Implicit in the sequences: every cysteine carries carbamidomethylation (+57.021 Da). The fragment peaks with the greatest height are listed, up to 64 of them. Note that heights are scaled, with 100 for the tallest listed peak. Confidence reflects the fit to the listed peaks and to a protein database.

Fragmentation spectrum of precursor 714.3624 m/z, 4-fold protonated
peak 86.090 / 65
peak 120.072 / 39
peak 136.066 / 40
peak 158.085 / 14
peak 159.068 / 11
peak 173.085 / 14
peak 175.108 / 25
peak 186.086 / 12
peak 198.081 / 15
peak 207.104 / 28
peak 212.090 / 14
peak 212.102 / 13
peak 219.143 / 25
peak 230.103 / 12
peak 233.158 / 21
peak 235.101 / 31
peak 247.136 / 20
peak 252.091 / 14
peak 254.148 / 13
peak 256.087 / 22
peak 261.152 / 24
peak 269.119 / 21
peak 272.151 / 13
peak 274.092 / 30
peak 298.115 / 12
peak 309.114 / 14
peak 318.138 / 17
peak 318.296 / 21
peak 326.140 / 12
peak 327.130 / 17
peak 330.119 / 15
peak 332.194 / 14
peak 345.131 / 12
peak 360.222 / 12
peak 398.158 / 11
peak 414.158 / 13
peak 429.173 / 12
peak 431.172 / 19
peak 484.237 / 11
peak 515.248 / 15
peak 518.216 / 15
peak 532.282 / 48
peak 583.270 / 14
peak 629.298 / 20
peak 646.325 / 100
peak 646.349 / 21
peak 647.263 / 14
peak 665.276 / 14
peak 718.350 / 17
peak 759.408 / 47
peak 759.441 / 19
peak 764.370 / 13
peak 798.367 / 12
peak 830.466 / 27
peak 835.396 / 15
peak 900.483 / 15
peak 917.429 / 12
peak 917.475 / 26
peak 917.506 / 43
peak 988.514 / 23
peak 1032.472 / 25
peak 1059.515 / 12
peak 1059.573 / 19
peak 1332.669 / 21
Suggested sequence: YATAEEVANTIVFLASDAASAINGTAQR
ID confidence: 90%
Mods: none | Elemental formula: C123H196N34O44 | Calculated monoisotopic mass: 2853.4145 Da | Precursor error: +2.1 ppm | Share of listed intensity explained: 23%
Matched peaks: 646.325 [y6], 532.282 [y5], 759.408 [y7], 917.475 [y9], 988.514 [y10], 629.298 [y6-NH3], 647.263 [b6-H2O], 332.194 [FLA internal], 665.276 [b6]

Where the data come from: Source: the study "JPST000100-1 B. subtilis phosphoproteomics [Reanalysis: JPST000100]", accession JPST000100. Taxon: Bacillus subtilis. The sample: extract: phosphopeptide enrichment. Proteins were subjected to digestion with trypsin. Acquisition was done on TripleTOF 5600.